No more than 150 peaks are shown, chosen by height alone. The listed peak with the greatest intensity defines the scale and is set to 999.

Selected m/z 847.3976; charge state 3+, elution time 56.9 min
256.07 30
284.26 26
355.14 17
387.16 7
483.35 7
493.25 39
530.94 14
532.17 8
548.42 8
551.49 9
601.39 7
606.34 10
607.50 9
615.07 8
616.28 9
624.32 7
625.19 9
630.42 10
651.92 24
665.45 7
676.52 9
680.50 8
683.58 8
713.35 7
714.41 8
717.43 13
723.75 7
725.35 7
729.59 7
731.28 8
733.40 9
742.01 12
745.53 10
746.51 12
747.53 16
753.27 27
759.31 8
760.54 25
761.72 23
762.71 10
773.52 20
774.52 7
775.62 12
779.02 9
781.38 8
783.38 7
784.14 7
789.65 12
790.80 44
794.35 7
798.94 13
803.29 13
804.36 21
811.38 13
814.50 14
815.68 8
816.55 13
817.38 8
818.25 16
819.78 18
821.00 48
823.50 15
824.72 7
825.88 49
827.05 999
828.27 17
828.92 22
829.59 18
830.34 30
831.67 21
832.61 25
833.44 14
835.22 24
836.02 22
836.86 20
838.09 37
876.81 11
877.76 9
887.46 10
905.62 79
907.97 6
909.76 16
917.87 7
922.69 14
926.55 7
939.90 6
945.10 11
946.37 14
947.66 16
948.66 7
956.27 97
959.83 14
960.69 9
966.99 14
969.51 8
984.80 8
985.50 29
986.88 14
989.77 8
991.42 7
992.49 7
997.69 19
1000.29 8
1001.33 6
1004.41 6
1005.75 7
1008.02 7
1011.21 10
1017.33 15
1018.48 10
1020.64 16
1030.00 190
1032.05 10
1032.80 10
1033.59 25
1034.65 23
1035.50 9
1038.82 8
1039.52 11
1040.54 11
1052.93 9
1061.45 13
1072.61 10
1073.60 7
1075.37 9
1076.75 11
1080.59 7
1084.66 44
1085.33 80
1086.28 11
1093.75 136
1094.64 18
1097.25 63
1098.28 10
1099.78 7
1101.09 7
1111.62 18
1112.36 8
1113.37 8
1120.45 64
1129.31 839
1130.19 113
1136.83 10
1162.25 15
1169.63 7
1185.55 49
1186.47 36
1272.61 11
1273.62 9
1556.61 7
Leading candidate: (+57.02)-ILAQM(+15.99)TGTEYMQDPDEEALRR [highly likely, 85%] or another sequence or form [less likely, 15%]
Modified residues: carbamidomethylation on the N-terminus and oxidation on M5
Calculated monoisotopic mass: 2539.1683 Da
Mass error: +1.1 ppm
Cleavages seen: 7 of 20
Protein: LIM domain-binding protein 3 (Ldb3, Q9JKS4)
Residues: 274-294
Organism: Mus musculus
Neutral mass: 2539.171 Da
Fragment annotation: 985.50 -> y8, 493.25 -> y8^2, 905.62 -> y15^2, 956.27 -> y16^2, 1093.75 -> y18^2, 1129.31 -> y19^2, 1185.55 -> y20^2, 790.80 -> y20^3, 284.26 -> b2, 827.05 -> b14^2, 1084.66 -> y18-H2O^2, 256.07 -> a2

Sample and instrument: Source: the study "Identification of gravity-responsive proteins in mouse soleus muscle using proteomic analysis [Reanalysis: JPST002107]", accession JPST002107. The biological source of the sample is Mus musculus. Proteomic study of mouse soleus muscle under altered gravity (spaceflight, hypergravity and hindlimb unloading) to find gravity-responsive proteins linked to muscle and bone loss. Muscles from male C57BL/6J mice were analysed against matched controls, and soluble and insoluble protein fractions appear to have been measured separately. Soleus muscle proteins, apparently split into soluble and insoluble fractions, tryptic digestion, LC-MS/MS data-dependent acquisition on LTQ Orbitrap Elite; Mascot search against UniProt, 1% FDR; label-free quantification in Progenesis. Recorded for this sample: strain: C57BL/6J; material: soleus muscle; treatment: hypergravity. Proteins were digested with trypsin. Spectrometer: LTQ Orbitrap Elite. Fragment m/z values are accurate only to about 0.5.